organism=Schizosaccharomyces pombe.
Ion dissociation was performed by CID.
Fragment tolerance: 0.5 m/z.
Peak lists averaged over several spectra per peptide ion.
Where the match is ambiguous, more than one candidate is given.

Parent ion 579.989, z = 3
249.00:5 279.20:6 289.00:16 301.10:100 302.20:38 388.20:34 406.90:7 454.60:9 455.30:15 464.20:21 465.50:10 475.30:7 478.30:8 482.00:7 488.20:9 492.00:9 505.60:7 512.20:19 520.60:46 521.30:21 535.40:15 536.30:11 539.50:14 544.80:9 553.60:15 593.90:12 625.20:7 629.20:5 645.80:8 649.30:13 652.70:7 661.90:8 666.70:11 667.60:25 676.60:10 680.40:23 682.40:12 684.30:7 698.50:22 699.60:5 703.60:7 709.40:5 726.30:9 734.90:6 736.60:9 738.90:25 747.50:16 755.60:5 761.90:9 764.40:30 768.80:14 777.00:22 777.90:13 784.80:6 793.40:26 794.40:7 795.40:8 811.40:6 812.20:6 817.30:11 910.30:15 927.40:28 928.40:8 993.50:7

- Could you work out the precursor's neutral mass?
  A neutral mass of 1736.945 Da follows from (m/z − 1.00728) × 3.

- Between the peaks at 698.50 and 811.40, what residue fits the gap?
  The gap amounts to 112.90; the matching residue is leucine or isoleucine (L/I) at residue mass 113.08.

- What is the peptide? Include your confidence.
  ALSVTLLLYDNFVNR
Confidence in the match: secure

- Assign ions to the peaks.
  289.00 [y2+ +NR], 388.20 [y3+ +V], 535.40 [y4+ +F], 649.30 [y5+ +N], 764.40 [y6+ +D], 927.40 [y7+ +Y], 464.20 [y7++], 520.60 [y8++ +L], 684.30 [y11++ +TLL], 698.50 [b7+], 811.40 [b8+ +L], 488.20 [b9++ +Y], 680.40 [b7-H2O+], 699.60 [b7+ 13C], 928.40 [y7+ 13C]

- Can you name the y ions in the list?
  y2, y3, y4, y5, y6, y7, y8 and y11.